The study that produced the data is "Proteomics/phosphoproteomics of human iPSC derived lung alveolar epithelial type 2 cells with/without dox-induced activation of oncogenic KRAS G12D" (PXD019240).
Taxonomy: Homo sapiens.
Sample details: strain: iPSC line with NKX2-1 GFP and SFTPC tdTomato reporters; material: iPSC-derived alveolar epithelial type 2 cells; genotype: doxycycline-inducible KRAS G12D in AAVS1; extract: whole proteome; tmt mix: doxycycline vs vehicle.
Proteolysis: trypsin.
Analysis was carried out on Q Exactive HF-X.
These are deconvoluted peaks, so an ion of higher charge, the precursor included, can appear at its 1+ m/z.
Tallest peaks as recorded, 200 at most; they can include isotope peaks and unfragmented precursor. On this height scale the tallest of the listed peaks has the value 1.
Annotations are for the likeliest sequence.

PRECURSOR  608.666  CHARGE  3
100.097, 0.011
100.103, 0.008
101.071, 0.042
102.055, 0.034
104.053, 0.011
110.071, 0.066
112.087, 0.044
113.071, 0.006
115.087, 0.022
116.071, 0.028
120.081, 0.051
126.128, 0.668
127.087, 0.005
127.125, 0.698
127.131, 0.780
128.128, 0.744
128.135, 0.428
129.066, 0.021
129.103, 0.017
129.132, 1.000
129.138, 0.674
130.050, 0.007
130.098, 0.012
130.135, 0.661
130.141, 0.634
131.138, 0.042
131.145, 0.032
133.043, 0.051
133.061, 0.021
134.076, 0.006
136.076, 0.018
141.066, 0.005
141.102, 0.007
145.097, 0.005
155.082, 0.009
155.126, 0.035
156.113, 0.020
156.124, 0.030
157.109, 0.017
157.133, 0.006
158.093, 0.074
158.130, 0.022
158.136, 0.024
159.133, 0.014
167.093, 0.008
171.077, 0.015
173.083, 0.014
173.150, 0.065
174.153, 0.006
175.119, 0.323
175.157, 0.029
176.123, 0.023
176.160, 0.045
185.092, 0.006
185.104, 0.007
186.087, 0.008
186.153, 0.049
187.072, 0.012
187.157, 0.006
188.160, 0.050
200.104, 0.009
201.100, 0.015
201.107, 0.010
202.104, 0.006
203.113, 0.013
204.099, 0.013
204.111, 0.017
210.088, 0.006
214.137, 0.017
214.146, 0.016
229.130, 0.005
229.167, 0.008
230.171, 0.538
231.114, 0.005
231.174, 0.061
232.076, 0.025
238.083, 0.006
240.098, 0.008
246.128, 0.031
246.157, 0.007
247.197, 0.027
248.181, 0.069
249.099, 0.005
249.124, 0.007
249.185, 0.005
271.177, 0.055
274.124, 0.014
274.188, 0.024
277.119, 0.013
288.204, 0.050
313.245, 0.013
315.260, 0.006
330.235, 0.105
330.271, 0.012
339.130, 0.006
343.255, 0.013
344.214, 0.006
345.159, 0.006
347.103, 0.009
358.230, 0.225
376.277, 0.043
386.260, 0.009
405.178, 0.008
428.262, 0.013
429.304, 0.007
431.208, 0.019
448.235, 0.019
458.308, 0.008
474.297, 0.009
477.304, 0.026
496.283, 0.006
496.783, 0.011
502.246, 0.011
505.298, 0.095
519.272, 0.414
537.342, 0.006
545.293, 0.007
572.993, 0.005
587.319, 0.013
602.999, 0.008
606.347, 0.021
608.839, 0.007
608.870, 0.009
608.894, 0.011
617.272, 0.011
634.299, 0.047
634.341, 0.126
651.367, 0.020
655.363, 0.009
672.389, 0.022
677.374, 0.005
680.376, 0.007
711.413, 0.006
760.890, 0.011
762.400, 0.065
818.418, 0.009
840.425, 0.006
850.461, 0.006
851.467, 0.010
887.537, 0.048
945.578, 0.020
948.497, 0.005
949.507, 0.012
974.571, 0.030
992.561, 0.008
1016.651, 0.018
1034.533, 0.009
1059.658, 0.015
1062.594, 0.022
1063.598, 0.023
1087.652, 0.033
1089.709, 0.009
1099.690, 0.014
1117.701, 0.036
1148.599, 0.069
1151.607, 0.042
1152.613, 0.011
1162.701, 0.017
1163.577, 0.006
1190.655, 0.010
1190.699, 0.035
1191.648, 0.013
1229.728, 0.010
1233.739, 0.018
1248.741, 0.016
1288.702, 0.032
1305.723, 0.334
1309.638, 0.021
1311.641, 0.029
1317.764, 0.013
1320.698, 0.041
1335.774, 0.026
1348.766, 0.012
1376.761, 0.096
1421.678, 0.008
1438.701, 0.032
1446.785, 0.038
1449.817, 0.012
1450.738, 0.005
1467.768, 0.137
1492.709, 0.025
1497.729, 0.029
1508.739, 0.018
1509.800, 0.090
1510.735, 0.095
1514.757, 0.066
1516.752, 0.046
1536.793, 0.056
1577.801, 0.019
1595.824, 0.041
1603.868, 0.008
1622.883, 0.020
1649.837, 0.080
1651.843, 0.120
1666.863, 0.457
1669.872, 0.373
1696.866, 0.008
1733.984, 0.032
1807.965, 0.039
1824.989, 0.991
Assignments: 175.119 [y1 +R]; 288.204 [y2 +L]; 448.235 [y3 +C[Carbamidomethyl]]; 519.272 [y4 +A]; 634.299 [y5 +D]; 496.283 [y6++ +K[TMT6plex]]; 1062.594 [y7 +A]; 1190.655 [y8 +Q]; 358.230 [b1 +[TMT6plex]-Q]; 505.298 [b2 +F]; 634.341 [b3 +E]; 762.400 [b4 +Q]; 1190.699 [b6 +AK[TMT6plex]]; 1305.723 [b7 +D]; 1376.761 [b8 +A]; 1536.793 [b9 +C[Carbamidomethyl]]; 157.109 [y1-H2O]; 158.093 [y1-NH3]; 271.177 [y2-NH3]; 431.208 [y3-NH3]; 502.246 [y4-NH3]; 617.272 [y5-NH3]; 587.319 [y8-NH3++]; 1288.702 [b7-NH3]; 680.376 [b8-NH3++]; 330.235 [a1]; 477.304 [a2]; 606.347 [a3]; 1162.701 [a6]; 1348.766 [a8]; 345.159 [int AC[Carbamidomethyl]L]; 347.103 [int DAC[Carbamidomethyl]]; 405.178 [int FEQ]; 672.389 [int QAK[TMT6plex]D]; 101.071 [Q immonium]; 102.055 [E immonium]; 112.087 [R-NH3 immonium]; 120.081 [F immonium]; 133.043 [C(cam) immonium]; 230.171 [whole tag]; 126.128 [reporter ion]; 127.125 [reporter ion]; 127.131 [reporter ion]; 128.128 [reporter ion]; 128.135 [reporter ion]; 129.132 [reporter ion]; 129.138 [reporter ion]; 130.135 [reporter ion]; 130.141 [reporter ion]; 131.138 [reporter ion]; 131.145 [reporter ion]; 176.123 [y1 13C]; 231.174 [whole tag 13C]; 1063.598 [y7 13C]; 1191.648 [y8 13C]
Proposed sequence: [TMT6plex]-QFEQAK[TMT6plex]DAC[Carbamidomethyl]LR
Conf.: 99%
Modifications: a TMT 6/10/11-plex tag on the N-terminus, a TMT 6/10/11-plex tag on K6 and carbamidomethylation on C9 | Theoretical neutral mass: 1822.9765 Da | Bond coverage: 10 of 10 | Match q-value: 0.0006 | From protein: Gamma-soluble NSF attachment protein (NAPG, Q99747) | Location: 50-60 | Organism: Homo sapiens | Neutral mass: 1822.976 Da